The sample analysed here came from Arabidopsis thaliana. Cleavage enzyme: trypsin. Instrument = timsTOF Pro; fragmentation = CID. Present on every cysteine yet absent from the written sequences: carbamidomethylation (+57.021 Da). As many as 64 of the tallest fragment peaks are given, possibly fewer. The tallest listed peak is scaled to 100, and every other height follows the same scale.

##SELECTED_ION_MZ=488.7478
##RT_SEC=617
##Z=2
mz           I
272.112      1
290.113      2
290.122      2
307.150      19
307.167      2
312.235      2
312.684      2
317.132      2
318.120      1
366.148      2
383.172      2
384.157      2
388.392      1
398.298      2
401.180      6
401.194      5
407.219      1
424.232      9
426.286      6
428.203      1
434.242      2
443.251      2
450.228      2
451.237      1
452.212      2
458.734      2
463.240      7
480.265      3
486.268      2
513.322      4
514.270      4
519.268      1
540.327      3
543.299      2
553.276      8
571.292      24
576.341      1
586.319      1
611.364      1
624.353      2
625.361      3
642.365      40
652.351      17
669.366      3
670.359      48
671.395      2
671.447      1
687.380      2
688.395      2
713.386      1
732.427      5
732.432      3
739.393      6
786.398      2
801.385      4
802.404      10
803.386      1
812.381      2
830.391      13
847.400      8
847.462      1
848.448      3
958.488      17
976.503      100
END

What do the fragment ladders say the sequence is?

With a charge of 2+, the precursor at m/z 488.7478 amounts to 975.481 Da as a neutral molecule.

y series, C-terminal end first, starting from the mass of water plus a proton (19.018):
y2 307.150: +288.132 = perhaps C(+57.02) + K (order unknown)
y 463.240: +156.090 = perhaps R, or G + V (order unknown)
y 732.427: +269.187 = perhaps L/I + R (order unknown)
y 847.462: +115.035 = D
Subtract the last y ion from the whole peptide (MH+): 129.03 = E

b ladder, read from the N-terminal end, beginning with a proton (1.007):
b 401.180: +400.173 = a stretch of undetermined residues
b 514.270: +113.090 = L/I
b 571.292: +57.022 = G
b 670.359: +99.067 = V
b 830.391: +160.032 = C(+57.02)
Remainder from the last b ion to MH+ minus water: 128.09 = K

b 401.180 plus y 732.427 differs from the neutral mass plus two protons by 156.11 = R

Matched to EDRIGVCK, 975.481 Da calc. These steps cannot tell L from I.

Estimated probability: 0.99
Explained peaks: 307.150 is y2 | 463.240 is y4 | 732.427 is y6 | 847.462 is y7 | 424.232 is y7^2 | 401.180 is b3 | 514.270 is b4 | 571.292 is b5 | 670.359 is b6 | 830.391 is b7 | 290.122 is y2-NH3 | 383.172 is b3-H2O | 384.157 is b3-NH3 | 553.276 is b5-H2O | 652.351 is b6-H2O | 812.381 is b7-H2O | 543.299 is a5 | 642.365 is a6 | 802.404 is a7 | 976.503 is parent | 317.132 is int(GVC) | 426.286 is int(RIGV)